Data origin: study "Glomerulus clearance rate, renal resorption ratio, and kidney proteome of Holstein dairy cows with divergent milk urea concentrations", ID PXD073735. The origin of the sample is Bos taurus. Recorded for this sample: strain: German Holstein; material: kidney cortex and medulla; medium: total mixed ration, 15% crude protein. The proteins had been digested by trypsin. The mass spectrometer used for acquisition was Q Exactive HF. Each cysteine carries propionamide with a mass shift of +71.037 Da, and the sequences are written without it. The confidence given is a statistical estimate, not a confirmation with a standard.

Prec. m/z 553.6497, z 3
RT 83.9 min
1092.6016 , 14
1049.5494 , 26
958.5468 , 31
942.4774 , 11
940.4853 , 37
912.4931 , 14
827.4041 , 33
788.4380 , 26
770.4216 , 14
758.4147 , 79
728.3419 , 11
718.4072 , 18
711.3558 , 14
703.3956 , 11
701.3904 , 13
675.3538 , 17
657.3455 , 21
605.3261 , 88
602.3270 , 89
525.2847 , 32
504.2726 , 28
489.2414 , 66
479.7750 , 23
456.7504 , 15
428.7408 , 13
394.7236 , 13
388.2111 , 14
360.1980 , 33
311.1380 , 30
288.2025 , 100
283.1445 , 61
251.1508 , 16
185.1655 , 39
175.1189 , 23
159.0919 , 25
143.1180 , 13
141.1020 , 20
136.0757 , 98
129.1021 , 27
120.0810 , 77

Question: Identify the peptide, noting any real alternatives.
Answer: IHHLSSLLGVLEQGR [confident, 99%]

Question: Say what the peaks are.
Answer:
ion	m/z
y1	175.1189
y3	360.1980
y4	489.2414
y5	602.3270
y6	701.3904
y7	758.4147
b2	251.1508
b3	388.2111
b6	675.3538
b7	788.4380
b7^2+	394.7236
b9	958.5468
b9^2+	479.7750
b6-H2O	657.3455
b7-H2O	770.4216

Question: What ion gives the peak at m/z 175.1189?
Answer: At m/z 175.1189: y1, corresponding to the last residue (R), charge 1+.

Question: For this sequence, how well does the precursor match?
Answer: Since the calculated m/z is 553.6494, the error works out to +0.5 ppm.

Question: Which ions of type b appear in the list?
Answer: b2, b3, b6, b7 and b9.

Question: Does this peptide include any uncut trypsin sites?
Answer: The peptide contains none.